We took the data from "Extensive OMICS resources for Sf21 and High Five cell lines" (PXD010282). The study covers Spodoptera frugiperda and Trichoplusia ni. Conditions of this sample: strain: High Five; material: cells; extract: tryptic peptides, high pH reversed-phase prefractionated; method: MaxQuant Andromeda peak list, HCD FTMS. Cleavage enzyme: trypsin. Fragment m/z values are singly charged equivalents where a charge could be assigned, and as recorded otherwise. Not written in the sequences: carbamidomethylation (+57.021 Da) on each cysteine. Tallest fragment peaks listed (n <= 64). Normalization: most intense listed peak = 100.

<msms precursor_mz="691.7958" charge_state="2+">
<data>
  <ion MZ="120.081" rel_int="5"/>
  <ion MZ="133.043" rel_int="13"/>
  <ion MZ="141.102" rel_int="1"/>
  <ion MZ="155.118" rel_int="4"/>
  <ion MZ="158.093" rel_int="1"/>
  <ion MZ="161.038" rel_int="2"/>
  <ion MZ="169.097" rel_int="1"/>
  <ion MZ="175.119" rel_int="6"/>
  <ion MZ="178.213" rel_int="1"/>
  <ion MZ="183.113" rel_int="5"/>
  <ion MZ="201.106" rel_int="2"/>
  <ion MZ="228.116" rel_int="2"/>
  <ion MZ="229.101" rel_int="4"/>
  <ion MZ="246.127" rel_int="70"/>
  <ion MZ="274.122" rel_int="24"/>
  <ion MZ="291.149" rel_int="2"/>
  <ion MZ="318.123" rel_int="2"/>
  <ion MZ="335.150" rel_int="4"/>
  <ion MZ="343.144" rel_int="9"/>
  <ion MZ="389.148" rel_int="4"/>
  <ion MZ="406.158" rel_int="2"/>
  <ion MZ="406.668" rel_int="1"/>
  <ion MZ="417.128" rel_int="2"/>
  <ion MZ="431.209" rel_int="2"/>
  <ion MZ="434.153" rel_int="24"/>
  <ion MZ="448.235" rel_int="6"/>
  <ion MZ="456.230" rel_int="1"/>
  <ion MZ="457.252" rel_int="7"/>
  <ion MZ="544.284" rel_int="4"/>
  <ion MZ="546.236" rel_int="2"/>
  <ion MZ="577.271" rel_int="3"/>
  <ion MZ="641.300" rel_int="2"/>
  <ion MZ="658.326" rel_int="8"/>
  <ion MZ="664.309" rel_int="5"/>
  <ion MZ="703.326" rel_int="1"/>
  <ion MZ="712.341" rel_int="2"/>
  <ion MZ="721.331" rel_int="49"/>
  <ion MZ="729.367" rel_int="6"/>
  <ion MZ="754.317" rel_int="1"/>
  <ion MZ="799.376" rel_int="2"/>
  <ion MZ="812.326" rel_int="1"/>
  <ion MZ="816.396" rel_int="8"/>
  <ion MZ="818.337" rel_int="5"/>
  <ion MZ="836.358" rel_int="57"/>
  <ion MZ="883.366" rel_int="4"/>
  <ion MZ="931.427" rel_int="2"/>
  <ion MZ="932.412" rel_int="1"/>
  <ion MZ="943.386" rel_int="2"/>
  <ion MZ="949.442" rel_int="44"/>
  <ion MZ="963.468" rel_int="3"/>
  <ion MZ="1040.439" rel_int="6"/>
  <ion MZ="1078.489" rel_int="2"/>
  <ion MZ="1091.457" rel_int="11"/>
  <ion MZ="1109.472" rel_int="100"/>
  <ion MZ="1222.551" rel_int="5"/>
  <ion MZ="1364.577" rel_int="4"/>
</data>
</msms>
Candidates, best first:
1. CLCLDGSELCR (0.99)
Modified residues: only the fixed ones | Molecular formula: C53H91N17O20S3 | Calculated monoisotopic mass: 1381.5788 Da | Error: -1.3 ppm | Residues whose order the peaks leave open: none
Fragment assignments: 1109.472 y9, 246.127 a2, 836.358 y7, 721.331 y6, 949.442 y8, 274.122 b2, 434.153 b3, 133.043 a1, 1091.457 y9-18, 175.119 y1, 448.235 y3, 664.309 y5, 1222.551 y10, 389.148 int CLD, 335.150 y2, 577.271 y4, 546.236 y9-18^2+, 318.123 y2-17, 406.158 a3, 431.209 y3-17, 931.427 y8-18, 158.093 y1-17, 932.412 y8-17, 703.326 y6-18